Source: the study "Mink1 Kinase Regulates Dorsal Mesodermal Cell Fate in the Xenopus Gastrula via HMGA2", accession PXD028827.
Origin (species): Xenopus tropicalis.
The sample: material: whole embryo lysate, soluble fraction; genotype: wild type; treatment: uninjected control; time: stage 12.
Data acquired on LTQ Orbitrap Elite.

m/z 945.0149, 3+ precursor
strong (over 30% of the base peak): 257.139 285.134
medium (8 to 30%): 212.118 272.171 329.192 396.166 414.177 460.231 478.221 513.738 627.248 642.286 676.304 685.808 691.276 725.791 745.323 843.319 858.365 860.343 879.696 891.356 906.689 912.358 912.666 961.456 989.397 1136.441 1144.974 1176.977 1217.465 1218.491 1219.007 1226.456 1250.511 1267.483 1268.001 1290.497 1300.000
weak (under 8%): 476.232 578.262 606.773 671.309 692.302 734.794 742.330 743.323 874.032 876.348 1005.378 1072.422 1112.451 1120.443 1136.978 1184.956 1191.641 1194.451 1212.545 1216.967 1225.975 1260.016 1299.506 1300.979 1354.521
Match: HFESTGRAS[Phospho]AEGASMM[Oxidation]EDS[Phospho]SEMGPR
Confidence: speculative
Alternatives: HFES[Phospho]TGRASAEGASMM[Oxidation]EDS[Phospho]SEMGPR - speculative; HFES[Phospho]TGRASAEGASM[Oxidation]MEDS[Phospho]SEMGPR - speculative; HFEST[Phospho]GRASAEGASMM[Oxidation]EDS[Phospho]SEMGPR - speculative
Localization is not certain.
What each peak is for the leading candidate: b(2) 285.134, a(2) 257.139, b(3)-H2O 396.166, y(3) 329.192, b(13)-H3PO4^2+ 642.286, b(9)-H3PO4^2+ 478.221, y(10)-H3PO4 1136.441, b(11)^2+ 627.248, y(9)-H3PO4 989.397, y(4) 460.231, p-H3PO4^3+ 912.358, y(6) 676.304, b(14)-H3PO4^2+ 685.808, b(10)-H3PO4^2+ 513.738, y(7)-H3PO4 745.323, b(3) 414.177, y(11)-H3PO4 1267.483, b(13)^2+ 691.276, y(2) 272.171, y(24)-H3PO4^2+ M+1 1300.000, b(14)-H2O^2+ 725.791, b(12)-H3PO4^2+ 606.773, y(24)-H3PO4^2+ 1299.506, b(11)-H3PO4^2+ 578.262, b(14)^2+ 734.794, b(12)-H3PO4 1212.545